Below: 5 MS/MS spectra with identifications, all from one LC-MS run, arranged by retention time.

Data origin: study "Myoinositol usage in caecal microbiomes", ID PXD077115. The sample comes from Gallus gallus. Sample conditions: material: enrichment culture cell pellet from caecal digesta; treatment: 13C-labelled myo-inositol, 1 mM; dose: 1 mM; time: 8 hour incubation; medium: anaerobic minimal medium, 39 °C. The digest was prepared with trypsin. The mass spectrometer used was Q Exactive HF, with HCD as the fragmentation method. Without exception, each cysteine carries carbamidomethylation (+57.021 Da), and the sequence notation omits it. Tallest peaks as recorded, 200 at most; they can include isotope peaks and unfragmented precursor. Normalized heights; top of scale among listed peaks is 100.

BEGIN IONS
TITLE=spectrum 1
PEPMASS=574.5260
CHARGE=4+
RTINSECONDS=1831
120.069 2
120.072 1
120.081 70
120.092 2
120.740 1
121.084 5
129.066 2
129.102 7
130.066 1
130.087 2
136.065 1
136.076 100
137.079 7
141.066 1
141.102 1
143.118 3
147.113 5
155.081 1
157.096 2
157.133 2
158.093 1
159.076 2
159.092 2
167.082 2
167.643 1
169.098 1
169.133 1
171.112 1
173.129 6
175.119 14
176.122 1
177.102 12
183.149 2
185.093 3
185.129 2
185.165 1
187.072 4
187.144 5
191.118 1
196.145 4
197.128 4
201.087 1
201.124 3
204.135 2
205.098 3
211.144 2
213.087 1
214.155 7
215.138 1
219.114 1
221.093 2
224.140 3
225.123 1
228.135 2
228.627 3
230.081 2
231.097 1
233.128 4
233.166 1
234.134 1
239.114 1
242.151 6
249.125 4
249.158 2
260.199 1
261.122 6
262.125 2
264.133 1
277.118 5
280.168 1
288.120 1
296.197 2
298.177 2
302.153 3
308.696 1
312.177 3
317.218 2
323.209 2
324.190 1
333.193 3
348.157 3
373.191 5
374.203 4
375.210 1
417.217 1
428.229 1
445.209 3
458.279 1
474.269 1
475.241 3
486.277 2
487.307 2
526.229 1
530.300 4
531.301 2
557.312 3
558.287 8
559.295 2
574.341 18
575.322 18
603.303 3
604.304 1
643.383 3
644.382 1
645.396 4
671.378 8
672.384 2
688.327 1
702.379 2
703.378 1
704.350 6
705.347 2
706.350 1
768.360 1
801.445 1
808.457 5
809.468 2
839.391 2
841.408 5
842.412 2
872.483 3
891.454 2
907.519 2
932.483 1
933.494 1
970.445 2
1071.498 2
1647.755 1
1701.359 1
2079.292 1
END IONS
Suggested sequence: LPSPYLYGFGETEHTQYHR
Confidence: 99%
Identified fragments:
ion	m/z
Y immonium	136.076
F immonium	120.081
y1	175.119
internal GF-CO	177.102
b5	558.287
b6	671.378
Y immonium iso1	137.079
y5	704.350
internal PY	261.122
F immonium iso1	121.084
y6	841.408
internal PY-CO	233.128
a5	530.300
internal GE	187.072
internal PS	185.093
internal GF	205.098
y3	475.241
y4^2	302.153
y2	312.177
a6	643.383
internal SPY	348.157
internal PSPY	445.209
y4	603.303
a2	183.149
b3	298.177
b6 iso1	672.384
b5 iso1	559.295
internal PS-CO	157.096
internal GE-CO	159.076
internal YG	221.093
y8	1071.498
y6 iso1	842.412
a5 iso1	531.301
y5 iso1	705.347
b8	891.454
b2	211.144
y7	970.445
internal PY iso1	262.125
internal PS-H2O	167.082
internal GET	288.120
a6 iso1	644.382
y1 iso1	176.122
internal ET	231.097
internal ET-H2O	213.087
internal HT	239.114
y4 iso1	604.304
internal PY-CO iso1	234.134
y5 iso2	706.350
y1-NH3	158.093
b3-H2O	280.168

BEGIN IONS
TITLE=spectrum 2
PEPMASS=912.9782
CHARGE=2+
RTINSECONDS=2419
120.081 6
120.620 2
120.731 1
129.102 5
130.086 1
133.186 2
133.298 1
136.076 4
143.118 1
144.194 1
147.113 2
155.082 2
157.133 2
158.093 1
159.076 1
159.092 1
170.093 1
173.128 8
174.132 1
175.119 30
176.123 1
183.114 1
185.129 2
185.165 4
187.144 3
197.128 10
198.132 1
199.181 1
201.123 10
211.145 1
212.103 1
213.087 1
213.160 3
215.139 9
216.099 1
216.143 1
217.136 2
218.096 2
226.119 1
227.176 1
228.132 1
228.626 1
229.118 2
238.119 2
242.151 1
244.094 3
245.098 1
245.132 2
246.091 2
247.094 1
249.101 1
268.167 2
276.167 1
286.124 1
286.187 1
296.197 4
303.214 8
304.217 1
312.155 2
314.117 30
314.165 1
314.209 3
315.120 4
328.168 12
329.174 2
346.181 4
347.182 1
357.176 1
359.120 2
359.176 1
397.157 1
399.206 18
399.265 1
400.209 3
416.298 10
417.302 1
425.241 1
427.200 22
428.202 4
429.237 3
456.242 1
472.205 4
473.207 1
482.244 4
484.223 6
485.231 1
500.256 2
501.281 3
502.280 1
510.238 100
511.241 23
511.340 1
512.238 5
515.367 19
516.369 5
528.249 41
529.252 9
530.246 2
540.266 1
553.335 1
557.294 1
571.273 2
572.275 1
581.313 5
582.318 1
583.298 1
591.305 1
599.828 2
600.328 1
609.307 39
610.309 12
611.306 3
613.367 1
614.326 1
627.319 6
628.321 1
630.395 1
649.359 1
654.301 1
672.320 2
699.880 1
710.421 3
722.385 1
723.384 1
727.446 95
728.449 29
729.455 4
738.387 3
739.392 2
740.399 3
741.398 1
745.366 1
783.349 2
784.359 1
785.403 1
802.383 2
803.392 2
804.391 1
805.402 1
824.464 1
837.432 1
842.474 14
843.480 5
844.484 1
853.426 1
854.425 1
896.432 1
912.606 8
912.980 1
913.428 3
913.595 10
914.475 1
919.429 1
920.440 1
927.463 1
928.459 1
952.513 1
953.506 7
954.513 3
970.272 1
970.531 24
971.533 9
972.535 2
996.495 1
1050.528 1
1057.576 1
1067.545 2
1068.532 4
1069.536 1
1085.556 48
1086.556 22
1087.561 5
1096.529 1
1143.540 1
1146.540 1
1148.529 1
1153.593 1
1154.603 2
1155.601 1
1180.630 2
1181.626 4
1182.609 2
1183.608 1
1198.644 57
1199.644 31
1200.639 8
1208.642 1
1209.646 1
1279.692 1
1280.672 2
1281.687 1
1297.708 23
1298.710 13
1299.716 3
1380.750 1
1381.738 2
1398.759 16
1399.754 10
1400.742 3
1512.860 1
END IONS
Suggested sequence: (-17.03)-QAMLTVLDQDPDVLKR
Confidence: 99%
Identified fragments:
ion	m/z
b5-H2O	510.238
y6	727.446
y10	1198.644
y9	1085.556
b5	528.249
b6-H2O	609.307
y10 iso1	1199.644
b3	314.117
y1	175.119
y6 iso1	728.449
y8	970.531
y11	1297.708
b5-H2O iso1	511.241
b4	427.200
y9 iso1	1086.556
y4	515.367
a4	399.206
y12	1398.759
y7	842.474
y11 iso1	1298.710
b6-H2O iso1	610.309
internal MLT-H2O	328.168
internal LT-H2O	197.128
internal TV	201.123
y12 iso1	1399.754
y3	416.298
y8 iso1	971.533
internal LT	215.139
b5 iso1	529.252
internal TV-CO	173.128
y2	303.214
y10 iso2	1200.639
y8-NH3	953.506
b6	627.319
y7 iso1	843.480
y9 iso2	1087.561
y4 iso1	516.369
internal LDQD	472.205
internal MLT	346.181
internal VL-CO	185.165
internal LTV-H2O	296.197
y6 iso2	729.455
y10-NH3	1181.626
b4 iso1	428.202
y9-NH3	1068.532
b3 iso1	315.120
a4 iso1	400.209
internal TVLD	429.237
b7	740.399
internal VL	213.160
y11 iso2	1299.716
y6-NH3	710.421
internal LTV	314.209
internal DQ	244.094
y8-NH3 iso1	954.513
internal LT-CO	187.144
internal ML-CO	217.136
y10-H2O	1180.630
internal DQD	359.120
y8 iso2	972.535
a5	500.256
internal MLT-H2O iso1	329.174
y9-H2O	1067.545
internal ML	245.132
a2	155.082
internal LD	229.118
y12-NH3	1381.738
internal PDV	312.155
y10^2	599.828
p^2	912.980
internal PDVL	425.241
y9-NH3 iso1	1069.536
b6 iso1	628.321
y8-H2O	952.513
y5	630.395
y3 iso1	417.302
y1 iso1	176.123
b7 iso1	741.398
y5-NH3	613.367
internal DP	213.087
internal LT iso1	216.143
y1-NH3	158.093
internal TV-H2O	183.114
y11-H2O	1279.692
internal LT-H2O iso1	198.132
y2-NH3	286.187
internal PDVLK	553.335
y12-H2O	1380.750
internal LDQD iso1	473.207
y7 iso2	844.484
y7-H2O	824.464
y11^2	649.359
internal LDQ	357.176
y2 iso1	304.217
b7-H2O	722.385
internal DQ-CO	216.099
y10^2 iso1	600.328
internal TV-CO iso1	174.132
internal DQ iso1	245.098
internal VLDQ	456.242
b7-H2O iso1	723.384
y12^2	699.880
internal MLT iso1	347.182
a3	286.124

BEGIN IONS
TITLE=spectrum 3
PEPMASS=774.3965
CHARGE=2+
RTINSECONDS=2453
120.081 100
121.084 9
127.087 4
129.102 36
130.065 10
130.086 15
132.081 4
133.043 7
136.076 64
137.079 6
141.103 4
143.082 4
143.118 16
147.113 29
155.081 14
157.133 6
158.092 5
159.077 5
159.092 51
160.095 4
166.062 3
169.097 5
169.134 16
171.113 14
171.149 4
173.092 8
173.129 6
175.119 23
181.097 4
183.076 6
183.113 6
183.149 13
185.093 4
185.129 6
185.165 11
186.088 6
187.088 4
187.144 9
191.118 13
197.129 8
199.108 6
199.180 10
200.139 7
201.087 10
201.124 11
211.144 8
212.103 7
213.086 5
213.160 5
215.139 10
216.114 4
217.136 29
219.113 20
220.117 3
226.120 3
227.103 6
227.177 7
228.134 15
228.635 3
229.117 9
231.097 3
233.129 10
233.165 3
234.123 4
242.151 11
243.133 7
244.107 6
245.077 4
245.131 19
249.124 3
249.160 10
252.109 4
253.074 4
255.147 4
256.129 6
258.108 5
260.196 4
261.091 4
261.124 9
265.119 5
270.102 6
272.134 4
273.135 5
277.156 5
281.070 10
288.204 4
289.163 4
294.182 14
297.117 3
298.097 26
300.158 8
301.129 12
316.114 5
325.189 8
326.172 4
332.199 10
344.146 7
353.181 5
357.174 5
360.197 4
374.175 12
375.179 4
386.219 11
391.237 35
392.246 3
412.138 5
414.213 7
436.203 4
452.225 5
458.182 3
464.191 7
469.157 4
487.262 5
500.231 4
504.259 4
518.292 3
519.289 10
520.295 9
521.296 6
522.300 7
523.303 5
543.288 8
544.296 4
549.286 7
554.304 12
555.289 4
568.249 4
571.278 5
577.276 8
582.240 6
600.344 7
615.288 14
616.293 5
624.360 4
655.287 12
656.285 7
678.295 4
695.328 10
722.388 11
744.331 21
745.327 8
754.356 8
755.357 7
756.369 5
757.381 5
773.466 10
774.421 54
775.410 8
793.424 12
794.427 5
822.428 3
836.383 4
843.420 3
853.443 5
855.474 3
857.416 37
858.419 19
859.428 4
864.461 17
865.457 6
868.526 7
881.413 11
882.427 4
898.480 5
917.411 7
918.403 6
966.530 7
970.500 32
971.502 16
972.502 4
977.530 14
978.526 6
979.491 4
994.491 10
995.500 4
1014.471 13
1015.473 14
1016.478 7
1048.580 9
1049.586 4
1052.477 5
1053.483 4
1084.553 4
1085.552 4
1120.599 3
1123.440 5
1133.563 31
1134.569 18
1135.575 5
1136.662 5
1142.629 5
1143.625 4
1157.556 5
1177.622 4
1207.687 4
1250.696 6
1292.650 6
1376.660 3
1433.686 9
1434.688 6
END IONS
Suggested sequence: CHNGILWLYPFK
Confidence: 99%
Identified fragments:
ion	m/z
F immonium	120.081
Y immonium	136.076
W immonium	159.092
y1-H2O	129.102
y3	391.237
y1	147.113
b2	298.097
y1-NH3	130.086
y2	294.182
y4	554.304
b7	881.413
b6	695.328
b8	994.491
F immonium iso1	121.084
a1	133.043
y7	966.530
b5	582.240
a2	270.102
y10	1250.696
Y immonium iso1	137.079
b9	1157.556
y2-NH3	277.156
b3	412.138
y9	1136.662
b4	469.157
b6-NH3	678.295
W immonium iso1	160.095
b8 iso1	995.500

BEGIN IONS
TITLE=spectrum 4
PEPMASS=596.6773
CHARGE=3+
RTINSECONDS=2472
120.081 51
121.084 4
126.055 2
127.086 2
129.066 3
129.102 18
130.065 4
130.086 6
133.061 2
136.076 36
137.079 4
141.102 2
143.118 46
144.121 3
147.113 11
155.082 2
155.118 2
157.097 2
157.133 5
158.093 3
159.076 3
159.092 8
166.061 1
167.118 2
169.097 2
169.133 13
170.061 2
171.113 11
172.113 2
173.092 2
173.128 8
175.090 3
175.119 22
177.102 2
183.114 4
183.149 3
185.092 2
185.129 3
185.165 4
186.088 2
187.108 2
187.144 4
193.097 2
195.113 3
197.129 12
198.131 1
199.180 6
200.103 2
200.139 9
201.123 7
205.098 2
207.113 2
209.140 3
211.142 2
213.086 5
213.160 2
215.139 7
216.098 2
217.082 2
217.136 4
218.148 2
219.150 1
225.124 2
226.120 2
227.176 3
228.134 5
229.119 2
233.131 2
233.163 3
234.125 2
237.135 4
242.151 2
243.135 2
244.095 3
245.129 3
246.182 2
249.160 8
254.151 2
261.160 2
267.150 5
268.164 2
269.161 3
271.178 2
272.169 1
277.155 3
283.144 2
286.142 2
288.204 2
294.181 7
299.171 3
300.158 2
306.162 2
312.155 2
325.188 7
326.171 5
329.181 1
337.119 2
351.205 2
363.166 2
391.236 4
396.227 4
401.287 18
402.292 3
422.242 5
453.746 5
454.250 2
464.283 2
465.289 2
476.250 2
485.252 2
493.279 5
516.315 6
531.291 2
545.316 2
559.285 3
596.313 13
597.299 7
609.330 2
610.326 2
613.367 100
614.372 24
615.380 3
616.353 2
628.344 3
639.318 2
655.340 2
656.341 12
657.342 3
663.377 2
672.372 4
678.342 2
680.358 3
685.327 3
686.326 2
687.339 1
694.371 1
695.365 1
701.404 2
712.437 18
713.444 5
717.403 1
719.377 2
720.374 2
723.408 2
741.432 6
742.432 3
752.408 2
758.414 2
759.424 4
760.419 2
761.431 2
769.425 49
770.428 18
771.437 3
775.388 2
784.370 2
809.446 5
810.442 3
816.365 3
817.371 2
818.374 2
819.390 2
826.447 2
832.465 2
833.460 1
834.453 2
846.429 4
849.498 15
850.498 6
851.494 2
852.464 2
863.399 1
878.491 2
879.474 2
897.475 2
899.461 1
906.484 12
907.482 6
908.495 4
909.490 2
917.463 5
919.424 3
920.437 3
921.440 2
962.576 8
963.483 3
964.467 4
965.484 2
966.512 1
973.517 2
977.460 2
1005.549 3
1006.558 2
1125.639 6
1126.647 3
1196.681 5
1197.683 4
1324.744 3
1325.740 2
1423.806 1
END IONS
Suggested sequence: GLPPVQAYLHVPDIIR
Confidence: 99%
Identified fragments:
ion	m/z
y5	613.367
a2	143.118
Y immonium	136.076
y5 iso1	614.372
y1	175.119
y3	401.287
y6	712.437
y7	849.498
internal PV-CO	169.133
internal PPVQAY	656.341
internal PV	197.129
b2	171.113
internal VQ-CO	200.139
internal YL-CO	249.160
y8	962.576
internal DI-CO	201.123
internal PVQ	325.188
internal PPV	294.181
y7 iso1	850.498
y4	516.315
y9	1125.639
internal II-CO	199.180
y10	1196.681
internal PPVQA	493.279
internal VQ	228.134
internal PD	213.086
y6 iso1	713.444
internal PPVQ	422.242
internal PDI	326.171
internal PVQA	396.227
internal PVQAYL	672.372
internal HV	237.135
y10 iso1	1197.683
Y immonium iso1	137.079
internal PPVQAY iso1	657.342
y9 iso1	1126.647
y1-NH3	158.093
y3 iso1	402.292
internal HV-CO	209.140
internal II	227.176
y11	1324.744
internal VQA	299.171
b12-NH3^2	628.344
internal PVQAY	559.285
y5 iso2	615.380
internal PP	195.113
internal YL	277.155
a2 iso1	144.121
internal PD-CO	185.092
y2-NH3	271.178
y7-NH3	832.465
y2	288.204
internal QAY	363.166
b7	663.377
internal DI	229.119
b3	268.164
internal VPD	312.155
y11 iso1	1325.740
internal AYLH	485.252
b5	464.283
internal QAYL	476.250
y7 iso2	851.494
internal QA	200.103
internal PP-CO	167.118
b8	826.447
b13^2	694.371
y12	1423.806
internal PV iso1	198.131

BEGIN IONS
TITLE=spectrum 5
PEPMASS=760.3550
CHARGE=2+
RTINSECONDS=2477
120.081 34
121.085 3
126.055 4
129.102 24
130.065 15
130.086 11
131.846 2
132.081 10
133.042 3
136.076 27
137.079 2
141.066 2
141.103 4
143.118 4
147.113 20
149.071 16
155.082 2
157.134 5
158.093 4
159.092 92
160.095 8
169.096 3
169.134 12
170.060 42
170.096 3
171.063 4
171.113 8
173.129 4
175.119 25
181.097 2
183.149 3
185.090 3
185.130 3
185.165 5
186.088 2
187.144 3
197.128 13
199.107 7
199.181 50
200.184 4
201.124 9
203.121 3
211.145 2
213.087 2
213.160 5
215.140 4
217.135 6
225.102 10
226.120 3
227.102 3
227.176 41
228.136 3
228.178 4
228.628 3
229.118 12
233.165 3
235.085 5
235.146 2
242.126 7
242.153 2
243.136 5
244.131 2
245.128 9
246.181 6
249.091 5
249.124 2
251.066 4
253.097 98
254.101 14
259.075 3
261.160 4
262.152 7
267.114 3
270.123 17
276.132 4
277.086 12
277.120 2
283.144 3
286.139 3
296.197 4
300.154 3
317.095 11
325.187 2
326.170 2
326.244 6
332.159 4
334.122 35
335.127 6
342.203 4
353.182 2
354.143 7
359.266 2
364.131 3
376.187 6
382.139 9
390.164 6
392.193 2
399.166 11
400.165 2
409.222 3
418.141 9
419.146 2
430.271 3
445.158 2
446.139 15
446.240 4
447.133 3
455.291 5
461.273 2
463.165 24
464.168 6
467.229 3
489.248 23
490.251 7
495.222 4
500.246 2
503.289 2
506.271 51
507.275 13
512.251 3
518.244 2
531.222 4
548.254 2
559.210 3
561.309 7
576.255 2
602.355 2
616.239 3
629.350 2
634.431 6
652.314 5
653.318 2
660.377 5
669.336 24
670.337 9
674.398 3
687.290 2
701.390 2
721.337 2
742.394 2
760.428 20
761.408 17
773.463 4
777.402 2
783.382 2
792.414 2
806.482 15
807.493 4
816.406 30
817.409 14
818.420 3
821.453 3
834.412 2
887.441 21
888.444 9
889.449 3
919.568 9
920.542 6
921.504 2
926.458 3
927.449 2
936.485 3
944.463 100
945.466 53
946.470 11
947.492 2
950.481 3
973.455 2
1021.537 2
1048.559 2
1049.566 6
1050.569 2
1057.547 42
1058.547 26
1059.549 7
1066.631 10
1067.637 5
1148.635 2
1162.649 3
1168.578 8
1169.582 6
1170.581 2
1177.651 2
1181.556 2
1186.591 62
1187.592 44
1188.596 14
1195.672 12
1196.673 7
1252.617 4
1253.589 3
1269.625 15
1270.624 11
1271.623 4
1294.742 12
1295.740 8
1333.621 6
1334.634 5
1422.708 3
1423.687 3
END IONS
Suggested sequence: WM(+15.99)ELGAFYPFSR
Confidence: 99%
Identified fragments:
ion	m/z
y8	944.463
W immonium	159.092
y10	1186.591
y8 iso1	945.466
y4	506.271
y10 iso1	1187.592
y9	1057.547
b2	334.122
F immonium	120.081
y6	816.406
Y immonium	136.076
y9 iso1	1058.547
y1	175.119
b3	463.165
y5	669.336
y4-NH3	489.248
y7	887.441
b2-CH4SO	270.123
y11-CH4SO	1269.625
y6 iso1	817.409
y10 iso2	1188.596
y4 iso1	507.275
internal M(+15.99)E	277.086
y8 iso2	946.470
y11-CH4SO iso1	1270.624
b3-CH4SO	399.166
y2-NH3	245.128
y7 iso1	888.444
y5 iso1	670.337
W immonium iso1	160.095
y10-H2O	1168.578
internal LG	171.113
y4-NH3 iso1	490.251
y9 iso2	1059.549
y2	262.152
y11	1333.621
y10-H2O iso1	1169.582
b3 iso1	464.168
b2 iso1	335.127
y11 iso1	1334.634
y5-NH3	652.314
internal EL	243.136
internal M(+15.99)E-CO	249.091
internal EL-CO	215.140
internal YPFS	495.222
y1-NH3	158.093
internal PFS	332.159
internal GAF	276.132
y11-CH4SO iso2	1271.623
internal LG-CO	143.118
internal M(+15.99)E-H2O	259.075
y6 iso2	818.420
internal ELG	300.154
y3	409.222
F immonium iso1	121.085
y7 iso2	889.449
b4-CH4SO	512.251
y8-H2O	926.458
y5-NH3 iso1	653.318
Y immonium iso1	137.079
a4	548.254
b3-H2O	445.158
y3-NH3	392.193
y10-H2O iso2	1170.581
b4	576.255
Probably mixed in: IIVEFLGDKFLVK [z=2] - y1 147.113, b2 227.176, y2 246.181, b3 326.244, y3 359.266, b5 602.355, y5 634.431, y7 806.482, y8 919.568, y9 1066.631, b10 1162.649, y10 1195.672, y11 1294.742